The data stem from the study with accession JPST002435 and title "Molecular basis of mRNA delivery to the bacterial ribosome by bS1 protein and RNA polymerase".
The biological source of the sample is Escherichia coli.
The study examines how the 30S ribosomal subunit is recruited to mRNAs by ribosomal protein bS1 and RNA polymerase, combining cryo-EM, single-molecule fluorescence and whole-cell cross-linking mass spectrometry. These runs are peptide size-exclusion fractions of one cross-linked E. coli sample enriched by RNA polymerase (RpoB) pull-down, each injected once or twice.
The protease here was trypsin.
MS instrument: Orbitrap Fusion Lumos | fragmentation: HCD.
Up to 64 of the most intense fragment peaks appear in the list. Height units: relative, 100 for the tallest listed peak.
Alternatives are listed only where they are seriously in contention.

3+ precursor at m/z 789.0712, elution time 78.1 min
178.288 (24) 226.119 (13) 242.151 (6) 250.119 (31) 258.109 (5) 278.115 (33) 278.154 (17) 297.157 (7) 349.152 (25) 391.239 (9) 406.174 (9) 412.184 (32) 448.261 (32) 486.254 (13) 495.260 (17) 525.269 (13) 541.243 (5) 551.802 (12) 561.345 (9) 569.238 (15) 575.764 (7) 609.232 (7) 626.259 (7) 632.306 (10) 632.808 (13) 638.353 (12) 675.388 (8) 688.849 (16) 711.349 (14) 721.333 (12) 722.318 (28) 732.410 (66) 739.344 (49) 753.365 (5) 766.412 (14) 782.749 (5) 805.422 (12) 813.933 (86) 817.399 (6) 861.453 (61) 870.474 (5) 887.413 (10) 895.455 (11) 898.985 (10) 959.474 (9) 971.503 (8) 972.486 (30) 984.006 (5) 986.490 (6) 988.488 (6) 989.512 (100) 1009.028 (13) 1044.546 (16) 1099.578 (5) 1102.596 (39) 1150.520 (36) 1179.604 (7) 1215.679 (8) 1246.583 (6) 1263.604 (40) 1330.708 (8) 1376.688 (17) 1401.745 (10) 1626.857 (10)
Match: NYAGYGLPQADLIQEGNIGLMK (confidence 0.99)
Modifications: none
Calculated mass: 2364.1784 Da
Mass error: +5.7 ppm
Matched intensity: 86%
Bond coverage: 18 of 21
Protein match: RNA polymerase sigma factor RpoH (rpoH, P0AGB5)
Residues: 67-88
Measured neutral mass: 2364.192 Da
Residues the ladder does not order: N1-Y2, P8-Q9, M21-K22
Assignments: 226.12 -> int(PQ) | 242.15 -> int(IQ) | 250.12 -> a2 | 258.11 -> int(QE) | 278.12 -> b2 | 278.15 -> y2 | 297.16 -> int(PQA) | 349.15 -> b3 | 391.24 -> y3 | 406.17 -> b4 | 412.18 -> int(PQAD) | 448.26 -> y4 | 486.25 -> y9-18^2+ | 495.26 -> y9^2+ | 525.27 -> int(PQADL) | 541.24 -> a5 | 551.80 -> y10^2+ | 561.35 -> y5 | 569.24 -> b5 | 609.23 -> b6-17 | 626.26 -> b6 | 638.35 -> int(PQADLI) | 675.39 -> y6 | 711.35 -> a7 | 721.33 -> b7-18 | 722.32 -> b7-17 | 732.41 -> y7 | 739.34 -> b7 | 805.42 -> y15-17^2+ | 813.93 -> y15^2+ | 861.45 -> y8 | 870.47 -> y16^2+ | 898.99 -> y17^2+ | 971.50 -> y9-18 | 972.49 -> y9-17 | 989.51 -> y9 | 1009.03 -> y19^2+ | 1044.55 -> y20^2+ | 1102.60 -> y10 | 1150.52 -> b11 | 1215.68 -> y11 | 1246.58 -> b12-17 | 1263.60 -> b12 | 1330.71 -> y12 | 1376.69 -> b13 | 1401.75 -> y13 | 1626.86 -> y15